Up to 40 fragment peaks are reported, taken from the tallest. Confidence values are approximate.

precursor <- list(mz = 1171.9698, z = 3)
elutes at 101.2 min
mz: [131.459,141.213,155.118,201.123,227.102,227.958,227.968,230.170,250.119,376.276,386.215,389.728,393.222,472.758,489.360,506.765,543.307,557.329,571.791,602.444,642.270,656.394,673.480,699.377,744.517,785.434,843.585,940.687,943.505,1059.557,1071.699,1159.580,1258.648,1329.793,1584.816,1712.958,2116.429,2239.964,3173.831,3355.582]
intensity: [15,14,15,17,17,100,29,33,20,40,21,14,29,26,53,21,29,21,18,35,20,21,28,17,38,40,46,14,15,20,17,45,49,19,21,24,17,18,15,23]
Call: [+229.1629]-GQQIEASSEVIETVTPSQAEEEVVAAIIK[+229.1629]
Estimated confidence: secure
Lower-ranked matches: -
Mods: a TMT 6/10/11-plex tag on the N-terminus and a TMT 6/10/11-plex tag on K29
Molecular formula: C147[13C]8H259N35[15N]2O54
Calculated monoisotopic mass: 3512.8867 Da
Error: +0.2 ppm
Bonds covered: 15 of 28
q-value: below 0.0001
Residues whose order the peaks leave open: G1-Q3, A6-S7, S8-E9, I11-T15, P16-A19, E22-V23
Fragment matches: y1 (376.276) | y2 (489.360) | y3 (602.444) | y4 (673.480) | y5 (744.517) | y6 (843.585) | y8 (1071.699) | y10 (1329.793) | y14 (1712.958) | b3 (543.307) | b4 (656.394) | b5 (785.434) | b7 (943.505) | b9 (1159.580) | b10 (1258.648) | TV internal (201.123) | PSQAEE internal (642.270) | tag ion (230.170)

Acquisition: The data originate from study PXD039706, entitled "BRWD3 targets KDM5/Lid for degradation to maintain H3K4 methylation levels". The origin of the sample is Drosophila melanogaster. Sample conditions: material: embryos; time: 18-24 h after egg laying; extract: anti-HA immunoprecipitation; mixed conditions: BRWD3-HA IP and Oregon-R control IP, 3 replicates each. Digestion was done with trypsin. Instrument: Orbitrap Fusion, HCD.